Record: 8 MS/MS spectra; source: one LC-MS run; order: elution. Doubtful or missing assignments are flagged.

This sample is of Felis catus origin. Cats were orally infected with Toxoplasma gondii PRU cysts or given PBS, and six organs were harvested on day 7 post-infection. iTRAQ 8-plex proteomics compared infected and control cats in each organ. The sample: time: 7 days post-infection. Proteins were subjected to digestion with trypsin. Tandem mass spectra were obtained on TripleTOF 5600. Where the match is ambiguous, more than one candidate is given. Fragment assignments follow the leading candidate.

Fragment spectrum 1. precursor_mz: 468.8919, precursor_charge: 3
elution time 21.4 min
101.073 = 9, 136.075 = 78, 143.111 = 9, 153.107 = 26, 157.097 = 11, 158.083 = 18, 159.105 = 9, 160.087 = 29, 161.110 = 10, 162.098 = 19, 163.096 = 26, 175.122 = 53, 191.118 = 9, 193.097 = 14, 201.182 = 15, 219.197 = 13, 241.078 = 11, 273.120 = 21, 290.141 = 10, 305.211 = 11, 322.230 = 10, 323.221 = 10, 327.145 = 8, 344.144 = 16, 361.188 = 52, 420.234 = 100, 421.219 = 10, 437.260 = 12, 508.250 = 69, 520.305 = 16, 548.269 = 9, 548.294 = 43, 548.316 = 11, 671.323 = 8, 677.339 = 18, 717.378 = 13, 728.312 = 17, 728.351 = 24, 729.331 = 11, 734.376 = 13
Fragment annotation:
- 175.122: y1 +R
- 290.141: y2 +D
- 361.188: y3 +A
- 508.250: y4 +F
- 671.323: y5 +Y
- 728.351: y6 +G
- 420.234: b1 +(+304.21)-D
- 548.294: b2 +Q
- 677.339: b3 +E
- 734.376: b4 +G
- 273.120: y2-NH3
- 520.305: a2
- 101.073: immonium Q
- 136.075: immonium Y
Potential peptides:
1) (+304.21)-DQEGYFADR (prob. 99%)
Calculated mass: 1403.6624 Da

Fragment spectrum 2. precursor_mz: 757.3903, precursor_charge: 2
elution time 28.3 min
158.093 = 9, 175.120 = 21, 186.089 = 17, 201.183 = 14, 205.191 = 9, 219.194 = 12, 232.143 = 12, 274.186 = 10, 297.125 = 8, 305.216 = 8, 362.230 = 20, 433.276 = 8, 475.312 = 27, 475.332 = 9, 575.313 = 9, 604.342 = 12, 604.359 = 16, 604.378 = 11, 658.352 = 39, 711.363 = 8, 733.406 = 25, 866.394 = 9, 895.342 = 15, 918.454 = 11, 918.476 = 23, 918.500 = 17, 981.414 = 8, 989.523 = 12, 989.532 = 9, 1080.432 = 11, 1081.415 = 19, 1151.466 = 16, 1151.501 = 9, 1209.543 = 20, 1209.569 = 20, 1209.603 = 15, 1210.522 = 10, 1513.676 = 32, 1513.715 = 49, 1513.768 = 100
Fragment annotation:
- 175.120: y1 +R
- 575.313: y5
- 918.454: y8 +DID
- 433.276: b1 +(+304.21)-Q
- 711.363: b3 +YD
- 158.093: y1-NH3
- 305.216: whole tag
Potential peptides:
1) (+304.21)-QYDIDEAISR (prob. 90%)
Calculated mass: 1512.7727 Da

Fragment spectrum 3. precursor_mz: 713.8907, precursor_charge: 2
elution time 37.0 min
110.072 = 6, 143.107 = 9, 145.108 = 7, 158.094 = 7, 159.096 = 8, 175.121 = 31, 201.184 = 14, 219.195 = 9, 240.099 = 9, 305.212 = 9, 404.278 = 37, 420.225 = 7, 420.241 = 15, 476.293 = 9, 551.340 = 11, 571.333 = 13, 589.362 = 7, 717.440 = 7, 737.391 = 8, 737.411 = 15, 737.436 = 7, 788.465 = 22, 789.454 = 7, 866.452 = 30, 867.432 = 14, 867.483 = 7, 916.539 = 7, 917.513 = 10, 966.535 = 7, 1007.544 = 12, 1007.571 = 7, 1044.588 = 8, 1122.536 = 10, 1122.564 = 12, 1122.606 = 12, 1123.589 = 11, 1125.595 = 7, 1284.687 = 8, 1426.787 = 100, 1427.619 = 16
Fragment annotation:
- 175.121: y1 +R
- 1007.544: y9
- 420.241: b1 +(+304.21)-D
- 158.094: y1-NH3
- 1426.787: prec
- 305.212: whole tag
Potential peptides:
1) (+304.21)-DSLLFSVADR (prob. 60%)
2) (+304.21)-VSATLSSGSASR (prob. 10%)

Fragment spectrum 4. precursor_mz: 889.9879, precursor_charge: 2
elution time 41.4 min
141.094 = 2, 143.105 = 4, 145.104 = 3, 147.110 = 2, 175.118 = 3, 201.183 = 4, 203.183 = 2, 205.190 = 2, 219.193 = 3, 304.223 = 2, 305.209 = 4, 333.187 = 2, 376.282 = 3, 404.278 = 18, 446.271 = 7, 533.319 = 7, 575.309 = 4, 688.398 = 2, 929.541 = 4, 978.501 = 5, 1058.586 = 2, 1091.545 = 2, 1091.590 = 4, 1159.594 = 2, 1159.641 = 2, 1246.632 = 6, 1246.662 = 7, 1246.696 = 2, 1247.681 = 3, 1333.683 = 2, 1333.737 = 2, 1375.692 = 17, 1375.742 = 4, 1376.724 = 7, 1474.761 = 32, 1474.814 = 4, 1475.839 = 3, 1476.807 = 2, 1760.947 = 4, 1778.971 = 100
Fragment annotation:
- 175.118: y1 +R
- 333.187: y3 +AS
- 446.271: y4 +I
- 575.309: y5 +E
- 688.398: y6 +I
- 929.541: y8 +QL
- 1058.586: y9 +E
- 1159.641: y10 +T
- 1246.662: y11 +S
- 1375.692: y12 +E
- 404.278: b1 +(+304.21)-V
- 533.319: b2 +E
- 978.501: b6
- 1091.590: b7 +L
- 1333.737: b9 +IE
- 376.282: a1
- 1778.971: prec
- 305.209: whole tag
Potential peptides:
1) (+304.21)-VESTEQLIEIASR (prob. 99%)
Calculated mass: 1777.9728 Da

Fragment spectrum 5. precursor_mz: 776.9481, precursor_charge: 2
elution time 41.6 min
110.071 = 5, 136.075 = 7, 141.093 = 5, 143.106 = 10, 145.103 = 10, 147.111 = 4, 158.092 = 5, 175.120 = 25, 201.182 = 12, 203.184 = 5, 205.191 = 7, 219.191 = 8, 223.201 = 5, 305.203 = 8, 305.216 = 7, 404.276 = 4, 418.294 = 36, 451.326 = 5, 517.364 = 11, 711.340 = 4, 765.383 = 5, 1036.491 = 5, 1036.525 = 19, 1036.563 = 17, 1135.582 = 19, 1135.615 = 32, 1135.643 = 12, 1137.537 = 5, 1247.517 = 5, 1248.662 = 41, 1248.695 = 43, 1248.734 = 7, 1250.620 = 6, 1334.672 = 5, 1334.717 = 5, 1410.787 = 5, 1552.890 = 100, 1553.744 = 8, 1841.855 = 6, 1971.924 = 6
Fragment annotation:
- 175.120: y1 +R
- 765.383: y6
- 1036.525: y9 +GTL
- 1135.615: y10 +V
- 418.294: b1 +(+304.21)-L
- 517.364: b2 +V
- 158.092: y1-NH3
- 1552.890: prec
- 136.075: immonium Y
Potential peptides:
1) (+304.21)-LVGTLYAQVER (prob. 90%)
Calculated mass: 1551.8927 Da

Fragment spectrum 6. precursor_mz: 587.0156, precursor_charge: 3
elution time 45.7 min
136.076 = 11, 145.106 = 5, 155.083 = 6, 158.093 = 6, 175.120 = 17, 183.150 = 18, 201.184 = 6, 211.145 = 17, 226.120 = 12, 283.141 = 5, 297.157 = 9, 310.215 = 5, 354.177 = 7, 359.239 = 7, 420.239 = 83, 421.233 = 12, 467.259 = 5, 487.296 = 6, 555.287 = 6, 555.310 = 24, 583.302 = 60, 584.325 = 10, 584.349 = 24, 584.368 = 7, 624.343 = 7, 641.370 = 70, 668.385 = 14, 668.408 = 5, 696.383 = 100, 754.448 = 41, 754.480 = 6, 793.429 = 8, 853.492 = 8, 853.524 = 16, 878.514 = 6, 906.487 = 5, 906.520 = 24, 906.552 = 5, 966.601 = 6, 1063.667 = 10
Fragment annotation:
- 175.120: y1 +R
- 359.239: y3 +AL
- 487.296: y4 +Q
- 584.349: y5 +P
- 641.370: y6 +G
- 754.448: y7 +L
- 853.524: y8 +V
- 966.601: y9 +L
- 1063.667: y10 +P
- 420.239: b1 +(+304.21)-D
- 583.302: b2 +Y
- 696.383: b3 +L
- 793.429: b4 +P
- 906.520: b5 +L
- 158.093: y1-NH3
- 624.343: y6-NH3
- 555.310: a2
- 668.385: a3
- 155.083: internal-GP
- 183.150: internal-LP-CO
- 211.145: internal-LP
- 226.120: internal-PQ
- 283.141: internal-GPQ
- 297.157: internal-PQA
- 354.177: internal-GPQA
- 136.076: immonium Y
Potential peptides:
1) (+304.21)-DYLPLVLGPQALR (prob. 99%)
Calculated mass: 1758.0347 Da

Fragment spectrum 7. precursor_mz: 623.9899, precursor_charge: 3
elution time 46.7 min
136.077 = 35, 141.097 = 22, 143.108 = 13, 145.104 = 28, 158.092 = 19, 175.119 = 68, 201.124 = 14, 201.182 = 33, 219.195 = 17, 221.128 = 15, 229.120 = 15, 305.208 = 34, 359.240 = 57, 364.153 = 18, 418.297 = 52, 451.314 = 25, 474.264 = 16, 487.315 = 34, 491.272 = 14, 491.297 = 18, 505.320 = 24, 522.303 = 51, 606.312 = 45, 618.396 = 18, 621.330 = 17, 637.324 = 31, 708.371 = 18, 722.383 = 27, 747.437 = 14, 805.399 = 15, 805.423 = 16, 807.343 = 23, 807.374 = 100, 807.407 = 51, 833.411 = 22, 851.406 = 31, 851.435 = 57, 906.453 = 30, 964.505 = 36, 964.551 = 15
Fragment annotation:
- 175.119: y1 +R
- 359.240: y3 +IA
- 474.264: y4 +D
- 621.330: y5 +F
- 722.383: y6 +T
- 851.435: y7 +E
- 964.505: y8 +I
- 491.297: b1 +(+304.21)-W
- 606.312: b2 +D
- 807.407: b4 +SN
- 906.453: b5 +V
- 158.092: y1-NH3
- 229.120: y4-NH3++
- 833.411: y7-H2O
- 364.153: internal-TFD
Potential peptides:
1) (+304.21)-WDSNVIETFDIAR (prob. 99%)
Calculated mass: 1868.9575 Da

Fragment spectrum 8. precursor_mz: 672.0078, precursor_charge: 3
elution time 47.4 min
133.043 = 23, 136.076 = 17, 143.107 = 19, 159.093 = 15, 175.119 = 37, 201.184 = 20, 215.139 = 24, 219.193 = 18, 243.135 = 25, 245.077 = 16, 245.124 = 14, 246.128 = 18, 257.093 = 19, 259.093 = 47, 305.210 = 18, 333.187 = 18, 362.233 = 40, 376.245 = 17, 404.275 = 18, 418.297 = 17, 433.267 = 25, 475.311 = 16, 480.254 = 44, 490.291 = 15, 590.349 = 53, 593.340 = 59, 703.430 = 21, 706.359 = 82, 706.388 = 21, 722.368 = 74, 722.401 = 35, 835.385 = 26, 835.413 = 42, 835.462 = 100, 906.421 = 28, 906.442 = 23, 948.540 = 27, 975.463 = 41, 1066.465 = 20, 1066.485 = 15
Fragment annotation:
- 175.119: y1 +R
- 333.187: y3 +AS
- 480.254: y4 +F
- 593.340: y5 +I
- 835.462: y7 +IE
- 948.540: y8 +L
- 362.233: b1 +(+304.21)-G
- 433.267: b2 +A
- 490.291: b3 +G
- 706.359: b5 +TD
- 835.413: b6 +E
- 906.442: b7 +A
- 1066.485: b8 +C(+57.02)
- 245.124: y2-NH3
- 215.139: internal-IE-CO
- 243.135: internal-IE
- 245.077: internal-DE
- 133.043: immonium C(cam)
- 305.210: whole tag
Potential peptides:
1) (+304.21)-GAGTDEAC(+57.02)LIEIFASR (prob. 99%)
Calculated mass: 2013.0144 Da